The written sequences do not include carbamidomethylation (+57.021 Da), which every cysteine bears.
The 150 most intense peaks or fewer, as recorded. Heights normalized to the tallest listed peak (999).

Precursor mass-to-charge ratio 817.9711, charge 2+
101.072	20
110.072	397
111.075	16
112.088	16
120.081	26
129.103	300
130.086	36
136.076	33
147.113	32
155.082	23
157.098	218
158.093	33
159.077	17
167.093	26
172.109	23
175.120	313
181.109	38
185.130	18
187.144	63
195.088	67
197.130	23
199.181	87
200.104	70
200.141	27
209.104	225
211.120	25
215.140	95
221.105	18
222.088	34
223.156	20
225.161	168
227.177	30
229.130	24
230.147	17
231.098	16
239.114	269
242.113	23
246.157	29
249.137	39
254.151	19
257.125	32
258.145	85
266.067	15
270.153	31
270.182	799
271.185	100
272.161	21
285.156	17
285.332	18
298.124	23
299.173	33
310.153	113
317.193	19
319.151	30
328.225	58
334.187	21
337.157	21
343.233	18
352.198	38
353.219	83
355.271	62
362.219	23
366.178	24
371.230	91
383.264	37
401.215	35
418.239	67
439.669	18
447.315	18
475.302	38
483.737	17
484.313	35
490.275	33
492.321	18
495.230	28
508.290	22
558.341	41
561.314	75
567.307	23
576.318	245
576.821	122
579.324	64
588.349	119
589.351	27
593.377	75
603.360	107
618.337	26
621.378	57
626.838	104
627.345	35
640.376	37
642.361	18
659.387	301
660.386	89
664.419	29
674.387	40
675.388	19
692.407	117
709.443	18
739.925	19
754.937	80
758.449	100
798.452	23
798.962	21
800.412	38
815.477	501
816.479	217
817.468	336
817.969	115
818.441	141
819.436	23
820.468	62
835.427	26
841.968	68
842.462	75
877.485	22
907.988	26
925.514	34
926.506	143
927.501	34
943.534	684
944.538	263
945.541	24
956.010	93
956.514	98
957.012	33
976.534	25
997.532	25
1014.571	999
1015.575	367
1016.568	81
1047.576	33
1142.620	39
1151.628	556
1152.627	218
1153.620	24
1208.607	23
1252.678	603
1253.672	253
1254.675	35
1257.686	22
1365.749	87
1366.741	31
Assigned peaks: 101.07 immonium Q, 110.07 immonium H, 111.08 immonium H isotope, 112.09 immonium R-NH3, 129.10 a2, 157.10 b2, 158.09 y1-NH3, 172.11 internal AQ-CO, 175.12 y1, 181.11 internal HA-CO, 187.14 internal IT-CO, 197.13 internal IT-H2O, 199.18 internal LI-CO, 200.10 internal AQ, 209.10 internal HA, 211.12 internal TH-CO, 215.14 internal IT, 221.11 internal TH-H2O, 227.18 internal LI, 229.13 y2-NH3, 239.11 internal TH, 246.16 y2, 254.15 internal GIT-H2O, 257.13 internal AQG, 270.18 b3, 271.19 b3 isotope, 272.16 internal GIT, 285.16 internal QGV, 310.15 internal THA, 317.19 y3, 328.23 internal LIT, 334.19 internal ITH-H2O, 352.20 internal ITH, 355.27 a4, 383.26 b4, 401.22 y4-NH3, 418.24 y4, 484.31 b5, 567.31 y12-H2O++, 576.32 y12++, 576.82 y12++ isotope, 588.35 y6, 589.35 y6 isotope, 593.38 a6, 603.36 b6-H2O, 618.34 y13-NH3++, 621.38 b6, 626.84 y13++, 627.35 y13++ isotope, 642.36 y7-NH3, 659.39 y7, 660.39 y7 isotope, 664.42 a7, 674.39 b7-H2O, 675.39 b7-H2O isotope, 692.41 b7, 739.93 y15++, 758.45 y8, 798.45 y9-NH3, 815.48 y9, 816.48 y9 isotope, 817.97 precursor++, 820.47 b8, 877.49 b9, 925.51 y10-H2O, 926.51 y10-NH3, 927.50 y10-NH3 isotope, 943.53 y10, 944.54 y10 isotope, 945.54 y10 2nd isotope, 997.53 y11-NH3, 1014.57 y11, 1015.58 y11 isotope, 1047.58 b11, 1151.63 y12, 1152.63 y12 isotope, 1252.68 y13, 1253.67 y13 isotope, 1254.68 y13 2nd isotope, 1365.75 y14, 1366.74 y14 isotope
Best match: GVLITHAQGVAGITAAR
How sure: very strong, 99%
PTMs: none
Calculated mass: 1633.9264 Da
Precursor mass error: +0.8 ppm
Bonds covered: 14 of 16
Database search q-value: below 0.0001
From protein: Long-chain-fatty-acid-CoA ligase 1 (NCU01654, Q7RWZ6)
Position in protein: 271-287
Protein's organism: Neurospora crassa
Measured neutral mass: 1633.928 Da

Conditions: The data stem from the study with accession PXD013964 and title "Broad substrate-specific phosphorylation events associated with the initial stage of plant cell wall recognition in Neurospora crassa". organism=Neurospora crassa. Sample details: strain: FGSC 2489; genotype: wild type; medium: Vogel's salts, pre-grown on 2% sucrose; treatment: cellobiose; dose: 0.5%; time: 2 minute. Protease used: trypsin. Acquisition instrument: Q Exactive.